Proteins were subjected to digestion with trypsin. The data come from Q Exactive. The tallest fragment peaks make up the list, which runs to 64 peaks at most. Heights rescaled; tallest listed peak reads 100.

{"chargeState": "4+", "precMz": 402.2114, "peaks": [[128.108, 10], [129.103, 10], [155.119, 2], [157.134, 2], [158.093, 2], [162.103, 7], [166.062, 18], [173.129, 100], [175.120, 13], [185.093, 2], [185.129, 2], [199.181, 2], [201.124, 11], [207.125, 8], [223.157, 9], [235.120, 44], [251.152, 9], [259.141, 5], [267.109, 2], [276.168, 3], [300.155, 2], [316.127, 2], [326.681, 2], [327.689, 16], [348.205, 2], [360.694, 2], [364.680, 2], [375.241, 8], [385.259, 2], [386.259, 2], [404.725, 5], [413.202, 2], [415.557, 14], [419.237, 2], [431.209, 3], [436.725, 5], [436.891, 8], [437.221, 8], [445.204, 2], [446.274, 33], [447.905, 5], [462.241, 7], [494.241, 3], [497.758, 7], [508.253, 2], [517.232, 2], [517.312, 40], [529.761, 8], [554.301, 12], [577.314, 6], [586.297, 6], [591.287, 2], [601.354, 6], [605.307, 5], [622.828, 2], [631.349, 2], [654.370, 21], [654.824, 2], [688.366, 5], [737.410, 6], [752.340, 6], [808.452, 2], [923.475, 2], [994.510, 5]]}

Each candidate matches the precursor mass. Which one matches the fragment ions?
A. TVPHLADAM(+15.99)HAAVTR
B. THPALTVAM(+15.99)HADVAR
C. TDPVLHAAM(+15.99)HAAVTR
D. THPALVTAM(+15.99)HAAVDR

Answer: A, TVPHLADAM(+15.99)HAAVTR. Ion matches (b and y): 14 for A, 1 for B, 9 for C and 2 for D.

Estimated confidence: secure
Fragment annotation: 175.120 y1 | 276.168 y2 | 375.241 y3 | 446.274 y4 | 517.312 y5 | 654.370 y6 | 327.689 y6^2 | 436.725 y8^2 | 494.241 y9^2 | 529.761 y10^2 | 586.297 y11^2 | 654.824 y12^2 | 436.891 y12^3 | 201.124 b2 | 158.093 y1-NH3 | 259.141 y2-NH3 | 737.410 y7-CH4SO | 404.725 y8-CH4SO^2 | 923.475 y9-CH4SO | 462.241 y9-CH4SO^2 | 994.510 y10-CH4SO | 497.758 y10-CH4SO^2 | 554.301 y11-CH4SO^2 | 622.828 y12-CH4SO^2 | 601.354 b6-H2O | 173.129 a2 | 157.134 int LA-CO | 185.129 int LA | 207.125 int PH-CO | 223.157 int HL-CO | 235.120 int PH | 251.152 int HL | 300.155 int LAD | 348.205 int PHL | 605.307 int PHLADA | 437.221 y12^3+i